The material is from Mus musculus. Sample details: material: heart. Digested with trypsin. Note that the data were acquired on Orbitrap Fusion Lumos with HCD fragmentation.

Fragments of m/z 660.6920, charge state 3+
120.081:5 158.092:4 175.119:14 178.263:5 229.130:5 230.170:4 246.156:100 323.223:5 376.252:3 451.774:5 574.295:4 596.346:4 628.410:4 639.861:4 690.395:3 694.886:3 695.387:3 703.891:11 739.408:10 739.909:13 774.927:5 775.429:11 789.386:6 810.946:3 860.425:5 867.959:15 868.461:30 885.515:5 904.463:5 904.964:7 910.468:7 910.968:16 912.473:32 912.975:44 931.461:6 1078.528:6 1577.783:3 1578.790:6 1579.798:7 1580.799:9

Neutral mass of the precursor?
Multiplying (m/z − 1.00728) by 3 gives a neutral mass of 1979.054 Da.

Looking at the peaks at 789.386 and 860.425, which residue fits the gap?
Observed 71.039, residue mass 71.037, matched to alanine (A).

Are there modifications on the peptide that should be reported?
Yes, list a TMTpro tag on the N-terminus.

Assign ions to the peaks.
[(120.081, "F immonium"), (158.092, "y1-NH3"), (175.119, "y1"), (229.130, "y2-NH3"), (246.156, "y2"), (323.223, "b3++"), (376.252, "b1"), (451.774, "b5++"), (574.295, "y6"), (596.346, "b8++"), (628.410, "b3-NH3"), (639.861, "b9++"), (694.886, "b10-H2O++"), (695.387, "b10-H2O++ M+1"), (703.891, "b10++"), (739.408, "b11++"), (739.909, "b11++ M+1"), (774.927, "b12++"), (789.386, "y8"), (860.425, "y9"), (867.959, "b14++"), (885.515, "b5-NH3"), (931.461, "y10"), (1078.528, "y11")]

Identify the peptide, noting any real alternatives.
[+304.2071]-ALRQEFAASQAAADAR
Probability correct: 0.99
Other possibilities: none in contention

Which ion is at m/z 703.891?
At m/z 703.891: b10++, corresponding to the first 10 residues (ALRQEFAASQ), charge 2+.

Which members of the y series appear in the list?
y1, y2, y6, y8, y9, y10 and y11.

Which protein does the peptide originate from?
Mitochondrial import inner membrane translocase subunit TIM16 (Pam16, Q9CQV1), residues 23 to 38.